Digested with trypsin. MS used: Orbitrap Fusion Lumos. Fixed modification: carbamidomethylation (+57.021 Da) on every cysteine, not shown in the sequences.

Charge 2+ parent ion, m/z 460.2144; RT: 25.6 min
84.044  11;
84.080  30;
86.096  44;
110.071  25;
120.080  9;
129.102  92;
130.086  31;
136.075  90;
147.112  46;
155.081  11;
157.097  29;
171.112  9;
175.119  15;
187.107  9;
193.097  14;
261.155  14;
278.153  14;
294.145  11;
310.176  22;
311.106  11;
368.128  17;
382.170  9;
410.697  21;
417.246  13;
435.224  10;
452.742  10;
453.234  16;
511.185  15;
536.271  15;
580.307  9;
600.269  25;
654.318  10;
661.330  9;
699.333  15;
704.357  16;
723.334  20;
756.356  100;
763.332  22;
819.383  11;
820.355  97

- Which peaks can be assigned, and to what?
  m/z 147.112: y1
m/z 310.176: y2
m/z 453.234: y3
m/z 600.269: y4
m/z 763.332: y5
m/z 382.170: y5++
m/z 820.355: y6
m/z 157.097: b2
m/z 130.086: y1-NH3
m/z 435.224: y3-H2O
m/z 536.271: y4-CH4SO
m/z 699.333: y5-CH4SO
m/z 756.356: y6-CH4SO
m/z 129.102: a2
m/z 311.106: YM(ox) internal
m/z 368.128: GYM(ox) internal
m/z 511.185: GYM(ox)E(me) internal
m/z 84.080: K-NH3 immonium
m/z 136.075: Y immonium

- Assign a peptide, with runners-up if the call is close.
  VGYM(ox)E(me)YK - 90%

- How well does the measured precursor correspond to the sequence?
  Computed m/z 460.2151, giving -1.6 ppm error.

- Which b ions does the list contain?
  b2.